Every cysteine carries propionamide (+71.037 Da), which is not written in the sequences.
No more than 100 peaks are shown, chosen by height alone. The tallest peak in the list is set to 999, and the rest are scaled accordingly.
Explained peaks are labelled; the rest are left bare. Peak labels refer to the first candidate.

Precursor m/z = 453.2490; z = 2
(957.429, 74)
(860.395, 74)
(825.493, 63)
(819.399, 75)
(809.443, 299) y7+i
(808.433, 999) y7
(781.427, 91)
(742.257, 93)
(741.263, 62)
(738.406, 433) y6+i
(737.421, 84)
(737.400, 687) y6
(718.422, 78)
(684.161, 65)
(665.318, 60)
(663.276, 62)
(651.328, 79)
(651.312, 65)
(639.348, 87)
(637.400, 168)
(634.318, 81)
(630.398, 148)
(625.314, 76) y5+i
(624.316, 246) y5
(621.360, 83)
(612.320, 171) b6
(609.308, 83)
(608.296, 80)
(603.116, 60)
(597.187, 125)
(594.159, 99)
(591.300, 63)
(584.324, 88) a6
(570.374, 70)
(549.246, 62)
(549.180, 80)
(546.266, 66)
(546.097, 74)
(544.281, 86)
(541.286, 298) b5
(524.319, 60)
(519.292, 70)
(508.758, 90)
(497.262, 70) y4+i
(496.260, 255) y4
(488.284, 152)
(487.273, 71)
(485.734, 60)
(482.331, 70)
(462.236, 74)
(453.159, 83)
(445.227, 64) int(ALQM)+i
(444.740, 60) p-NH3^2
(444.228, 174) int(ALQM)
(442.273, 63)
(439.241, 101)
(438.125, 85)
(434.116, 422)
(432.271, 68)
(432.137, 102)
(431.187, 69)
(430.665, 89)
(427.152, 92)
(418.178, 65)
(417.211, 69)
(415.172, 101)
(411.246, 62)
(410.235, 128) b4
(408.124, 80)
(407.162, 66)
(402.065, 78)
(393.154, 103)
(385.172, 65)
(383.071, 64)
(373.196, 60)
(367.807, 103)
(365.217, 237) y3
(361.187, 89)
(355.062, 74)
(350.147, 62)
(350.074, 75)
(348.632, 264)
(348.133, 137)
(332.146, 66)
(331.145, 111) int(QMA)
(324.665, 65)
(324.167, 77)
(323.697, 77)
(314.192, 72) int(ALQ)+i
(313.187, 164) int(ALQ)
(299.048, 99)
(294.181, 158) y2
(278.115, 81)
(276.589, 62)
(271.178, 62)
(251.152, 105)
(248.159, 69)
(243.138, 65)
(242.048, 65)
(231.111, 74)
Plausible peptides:
- PALQMAFK - confident
Modifications: none
Formula: C42H68N10O10S
Theoretical neutral mass: 904.4841 Da
Bonds covered: 6 of 7
Protein match: DNA-dependent protein kinase catalytic subunit (PRKDC, P78527)
Precursor neutral mass: 904.483 Da
Specificity: one end was not made by the enzyme

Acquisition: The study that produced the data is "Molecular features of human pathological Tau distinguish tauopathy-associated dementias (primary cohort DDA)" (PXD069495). The analysed material came from Homo sapiens. Experimental condition: material: cerebral cortex; clinical group: chronic traumatic encephalopathy; extract: sarkosyl-insoluble fraction. Peptides were generated by digestion with trypsin. The spectra were recorded on timsTOF Pro.